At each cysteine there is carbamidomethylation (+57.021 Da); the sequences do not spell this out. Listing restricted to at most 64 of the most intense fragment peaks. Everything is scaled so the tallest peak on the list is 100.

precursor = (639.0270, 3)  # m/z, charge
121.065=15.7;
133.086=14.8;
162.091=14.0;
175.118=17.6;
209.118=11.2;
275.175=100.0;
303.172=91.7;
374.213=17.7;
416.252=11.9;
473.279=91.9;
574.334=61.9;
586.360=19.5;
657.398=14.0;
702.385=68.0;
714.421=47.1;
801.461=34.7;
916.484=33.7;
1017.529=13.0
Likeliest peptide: [Delta:H(2)C(2)]-LYIGLAGLATDVQTVAQR (prob. 0.90)
Mods: an acetaldehyde adduct on the N-terminus
Calculated mass: 1914.0575 Da
Precursor error: +0.9 ppm
Intensity explained: 92%
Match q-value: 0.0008
Species: Homo sapiens
Residues the ladder does not order: L1-Y2, L8-A9, T14-V15, A16-Q17
Ions assigned: y1 at 175.12, a2 at 275.18, b2 at 303.17, y3 at 374.21, b3 at 416.25, b4 at 473.28, y5 at 574.33, b5 at 586.36, b6 at 657.40, y6 at 702.39, b7 at 714.42, y7 at 801.46, y8 at 916.48, y9 at 1017.53

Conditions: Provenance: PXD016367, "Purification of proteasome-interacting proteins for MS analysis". The sample was taken from Homo sapiens. Experimental condition: strain: HCT116; material: cells; genotype: PSMD6-EGFP-3xFLAG knock-in (homozygous); treatment: formaldehyde cross-linking 0.2%; extract: anti-FLAG pull-down, FLAG peptide elution. Digestion of the proteins employed trypsin. Fragmentation by HCD; spectra measured on Q Exactive.